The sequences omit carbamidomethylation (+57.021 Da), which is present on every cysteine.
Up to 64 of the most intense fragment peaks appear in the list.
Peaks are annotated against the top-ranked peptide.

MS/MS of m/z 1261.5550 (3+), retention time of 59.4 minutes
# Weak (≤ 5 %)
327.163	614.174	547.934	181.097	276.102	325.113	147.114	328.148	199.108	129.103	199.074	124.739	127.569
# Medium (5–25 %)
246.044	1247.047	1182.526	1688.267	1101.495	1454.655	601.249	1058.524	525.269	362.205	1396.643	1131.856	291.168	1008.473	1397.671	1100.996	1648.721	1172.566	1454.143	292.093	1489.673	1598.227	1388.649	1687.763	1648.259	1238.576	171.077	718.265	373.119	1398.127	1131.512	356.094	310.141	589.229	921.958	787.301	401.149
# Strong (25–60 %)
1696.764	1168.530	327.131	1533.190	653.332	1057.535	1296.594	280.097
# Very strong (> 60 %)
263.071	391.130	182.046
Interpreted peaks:
147.114 y1
291.168 y3
362.205 y4
525.269 y5
653.332 y7
327.163 y7 2+
1057.535 y11
1172.566 y12
1388.649 y14
1100.996 y22 2+
1182.526 y23 2+
1247.047 y24 2+
1296.594 y25 2+
1396.643 y27 2+
1454.143 y28 2+
1489.673 y29 2+
1533.190 y30 2+
1648.259 y32 2+
1696.764 y33 2+
1131.512 y33 3+
263.071 b2
391.130 b3
589.229 b5
718.265 b6
129.103 y1-H2O
1688.267 y33-NH3 2+
199.074 b2-CH4SO
327.131 b3-CH4SO
373.119 b3-H2O
787.301 b7-H2O
181.097 int. PT-H2O
199.108 int. PT
276.102 int. M(ox)Q
601.249 int. PTESAD
1101.495 y22 2+ M+1
1131.856 y33 3+ M+1
1454.655 y28 2+ M+1
Best candidate: DM(ox)QPTESADSLVEYGEGDHGLFSEDGSFIGAYAGSK
Certainty: firm, 99%
Modified residues: oxidation on M2
Elemental formula: C162H236N40O63S
Monoisotopic mass: 3781.6214 Da
Matched intensity: 71%
Taxon: Homo sapiens
Precursor neutral mass: 3781.643 Da

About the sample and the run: Organism(s): Homo sapiens. Protein digestion was performed with trypsin. Spectra were acquired by HCD fragmentation.